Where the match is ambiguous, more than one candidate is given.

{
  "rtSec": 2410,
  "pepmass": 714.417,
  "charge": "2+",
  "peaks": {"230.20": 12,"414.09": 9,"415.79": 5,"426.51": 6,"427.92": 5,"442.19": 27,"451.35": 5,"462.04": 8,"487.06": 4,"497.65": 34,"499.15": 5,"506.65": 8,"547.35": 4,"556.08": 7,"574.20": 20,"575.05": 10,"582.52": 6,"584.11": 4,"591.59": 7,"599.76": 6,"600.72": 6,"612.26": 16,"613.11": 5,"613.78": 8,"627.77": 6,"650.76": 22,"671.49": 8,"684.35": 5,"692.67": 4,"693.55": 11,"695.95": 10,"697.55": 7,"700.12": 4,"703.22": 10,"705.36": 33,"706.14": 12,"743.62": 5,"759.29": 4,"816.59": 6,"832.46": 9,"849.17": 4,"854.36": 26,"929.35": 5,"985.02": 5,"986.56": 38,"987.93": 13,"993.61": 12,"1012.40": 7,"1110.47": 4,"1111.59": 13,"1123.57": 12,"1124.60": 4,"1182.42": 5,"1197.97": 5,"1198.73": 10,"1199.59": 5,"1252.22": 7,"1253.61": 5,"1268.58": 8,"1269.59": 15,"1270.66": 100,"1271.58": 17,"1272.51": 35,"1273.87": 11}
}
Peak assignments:
m/z 574.20: y6
m/z 703.22: y7
m/z 929.35: y9
m/z 986.56: y10
m/z 442.19: b1
m/z 499.15: b2
m/z 612.26: b3
m/z 854.36: b5
m/z 1012.40: b7
m/z 506.65: b7^2
m/z 1111.59: b8
m/z 1253.61: b10
m/z 497.65: b7-H2O^2
m/z 414.09: a1
m/z 705.36: parent-H2O^2
m/z 575.05: y6+i
m/z 613.11: b3+i
Proposed peptide: [+304.2071]-HGLLESAVAAR [0.99]
Modifications: a TMTpro tag on the N-terminus | Bonds covered: 8 of 10 | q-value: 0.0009 | Protein: Spectrin alpha chain, erythrocytic 1 (SPTA1, P02549) | Observed mass: 1426.819 Da

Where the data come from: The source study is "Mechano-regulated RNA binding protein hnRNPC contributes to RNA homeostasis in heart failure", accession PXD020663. The analysed material came from Homo sapiens. Proteolytic enzyme: trypsin. Instrument and fragmentation method: Orbitrap Fusion Lumos, CID. Fragment m/z values are accurate only to about 0.5.